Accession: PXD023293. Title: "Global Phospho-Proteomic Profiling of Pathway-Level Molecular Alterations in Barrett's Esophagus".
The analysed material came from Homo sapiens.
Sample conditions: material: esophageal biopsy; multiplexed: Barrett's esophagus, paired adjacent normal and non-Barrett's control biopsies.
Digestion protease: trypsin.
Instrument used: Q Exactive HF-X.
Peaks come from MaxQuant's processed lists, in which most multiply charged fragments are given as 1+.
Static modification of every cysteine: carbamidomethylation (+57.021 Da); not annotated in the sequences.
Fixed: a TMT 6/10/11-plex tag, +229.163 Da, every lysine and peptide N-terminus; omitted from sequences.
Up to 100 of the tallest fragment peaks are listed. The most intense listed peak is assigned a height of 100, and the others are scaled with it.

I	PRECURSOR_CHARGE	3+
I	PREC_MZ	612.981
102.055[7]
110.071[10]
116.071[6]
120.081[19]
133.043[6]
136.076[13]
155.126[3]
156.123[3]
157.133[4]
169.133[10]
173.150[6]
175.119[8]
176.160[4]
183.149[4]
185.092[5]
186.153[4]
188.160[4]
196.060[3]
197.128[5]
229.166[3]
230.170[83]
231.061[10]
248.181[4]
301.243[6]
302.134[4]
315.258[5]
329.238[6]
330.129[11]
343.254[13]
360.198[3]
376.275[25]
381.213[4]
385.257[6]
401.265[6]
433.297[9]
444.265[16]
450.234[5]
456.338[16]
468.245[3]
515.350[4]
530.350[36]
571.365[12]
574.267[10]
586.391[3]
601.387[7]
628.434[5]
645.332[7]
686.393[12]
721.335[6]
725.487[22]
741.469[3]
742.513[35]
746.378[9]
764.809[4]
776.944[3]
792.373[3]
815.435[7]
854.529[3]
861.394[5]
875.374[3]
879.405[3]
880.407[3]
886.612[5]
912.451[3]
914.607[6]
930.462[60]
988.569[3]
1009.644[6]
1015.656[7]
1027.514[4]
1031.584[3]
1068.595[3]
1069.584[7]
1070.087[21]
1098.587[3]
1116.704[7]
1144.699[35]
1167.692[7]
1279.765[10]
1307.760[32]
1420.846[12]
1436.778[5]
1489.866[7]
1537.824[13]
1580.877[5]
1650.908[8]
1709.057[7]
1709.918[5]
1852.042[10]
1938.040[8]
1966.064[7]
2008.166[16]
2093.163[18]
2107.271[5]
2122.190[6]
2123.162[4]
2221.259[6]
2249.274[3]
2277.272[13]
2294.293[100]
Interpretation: DDNFASIVTGVEQGR (leaning, 80%)
Neutral mass: 1835.921 Da
Assignments: immonium E at 102.06; immonium F at 120.08; y1+ at 175.12; tag ion at 230.17; y3+ at 360.20; b3+ at 574.27; y6+ at 645.33; b4+ at 721.34; y7+ at 746.38; b5+ at 792.37; b6-H2O+ at 861.39; b6+ at 879.41; b6+ isotope at 880.41; y11-H2O+ at 1098.59